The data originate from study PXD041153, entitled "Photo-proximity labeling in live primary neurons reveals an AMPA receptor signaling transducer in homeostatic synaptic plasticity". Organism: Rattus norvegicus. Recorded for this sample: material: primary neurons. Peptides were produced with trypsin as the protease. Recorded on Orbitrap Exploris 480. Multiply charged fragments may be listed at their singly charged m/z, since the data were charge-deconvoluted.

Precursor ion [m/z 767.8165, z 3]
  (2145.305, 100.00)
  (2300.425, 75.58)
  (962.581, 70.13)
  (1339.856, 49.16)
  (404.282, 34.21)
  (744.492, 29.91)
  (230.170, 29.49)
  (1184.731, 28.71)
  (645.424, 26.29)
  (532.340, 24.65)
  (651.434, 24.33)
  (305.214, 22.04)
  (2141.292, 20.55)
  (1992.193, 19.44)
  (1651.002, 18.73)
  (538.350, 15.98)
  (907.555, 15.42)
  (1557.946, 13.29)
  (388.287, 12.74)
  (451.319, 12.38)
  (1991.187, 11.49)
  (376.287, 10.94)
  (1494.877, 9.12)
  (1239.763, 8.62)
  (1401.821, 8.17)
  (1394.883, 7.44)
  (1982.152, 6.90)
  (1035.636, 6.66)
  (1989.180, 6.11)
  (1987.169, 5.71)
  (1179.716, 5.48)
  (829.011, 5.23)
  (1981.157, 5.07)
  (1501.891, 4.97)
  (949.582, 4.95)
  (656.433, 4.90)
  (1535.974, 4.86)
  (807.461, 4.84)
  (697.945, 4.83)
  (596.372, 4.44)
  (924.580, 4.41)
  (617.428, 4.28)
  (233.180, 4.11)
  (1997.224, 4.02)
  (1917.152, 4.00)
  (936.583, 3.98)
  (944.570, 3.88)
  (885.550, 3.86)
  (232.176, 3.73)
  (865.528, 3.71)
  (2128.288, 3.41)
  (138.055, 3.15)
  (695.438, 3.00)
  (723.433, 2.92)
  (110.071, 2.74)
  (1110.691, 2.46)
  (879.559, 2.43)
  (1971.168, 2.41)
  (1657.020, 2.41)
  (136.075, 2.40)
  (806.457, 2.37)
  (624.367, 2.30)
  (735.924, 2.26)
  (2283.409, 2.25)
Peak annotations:
* 451.319 = y1 +K[TMTpro]
* 538.350 = y2 +S
* 651.434 = y3 +L
* 865.528 = y5 +VD
* 962.581 = y6 +P
* 1394.883 = y7 +K[TMTpro]
* 697.945 = y7^2
* 1557.946 = y8 +Y
* 1657.020 = y9 +V
* 829.011 = y9^2
* 885.550 = y10^2 +I
* 949.582 = y11^2 +Q
* 404.282 = b1 +[TMTpro]-V
* 532.340 = b2 +Q
* 645.424 = b3 +I
* 744.492 = b4 +V
* 907.555 = b5 +Y
* 1339.856 = b6 +K[TMTpro]
* 1535.974 = b8 +PV
* 1651.002 = b9 +D
* 944.570 = y6-H2O
* 376.287 = a1
* 617.428 = a3
* 879.559 = a5
* 596.372 = internal YK[TMTpro]
* 695.438 = internal VYK[TMTpro]
* 136.075 = immonium Y
* 305.214 = intact tag
Candidate: [TMTpro]-VQIVYK[TMTpro]PVDLSK[TMTpro] (secure, 99%)
Monoisotopic mass: 2300.4289 Da; Precursor error: -0.6 ppm; Explained intensity: 50%; Observed mass: 2300.428 Da; Residues the ladder does not order: none